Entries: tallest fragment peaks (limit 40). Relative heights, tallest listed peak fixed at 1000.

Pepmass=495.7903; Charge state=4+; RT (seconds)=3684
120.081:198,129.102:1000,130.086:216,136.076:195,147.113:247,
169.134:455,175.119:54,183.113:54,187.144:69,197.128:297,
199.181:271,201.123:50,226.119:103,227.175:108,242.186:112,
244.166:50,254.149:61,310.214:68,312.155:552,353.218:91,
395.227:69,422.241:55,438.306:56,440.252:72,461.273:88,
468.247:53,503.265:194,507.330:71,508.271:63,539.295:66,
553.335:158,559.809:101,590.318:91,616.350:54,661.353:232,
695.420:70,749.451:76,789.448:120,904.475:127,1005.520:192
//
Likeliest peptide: LKPVDPVLLTDKAENSIK
Match confidence: 0.99
Alternative assignments: none close
PTMs: none
Measured neutral mass: 1979.132 Da
Order taken from the database: L1-K2, P3-V4, P6-V7, N15-I17
Interpreted peaks: y1-H2O 129.102, y1-NH3 130.086, y1 147.113, b2 242.186, int PVL 310.214, int PVD 312.155, y7++ 395.227, b4 438.306, int KPVD 440.252, y4 461.273, y9++ 503.265, b5 553.335, y10++ 559.809, y5 590.318, y11++ 616.350, y6 661.353, b7 749.451, y7 789.448, y8 904.475, y9 1005.520

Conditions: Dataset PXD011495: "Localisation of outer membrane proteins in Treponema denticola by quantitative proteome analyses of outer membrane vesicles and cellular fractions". The sample comes from Treponema denticola ATCC 35405. Sample details: strain: ATCC 35405. Proteins were cut into peptides with trypsin. Acquisition instrument: Q Exactive.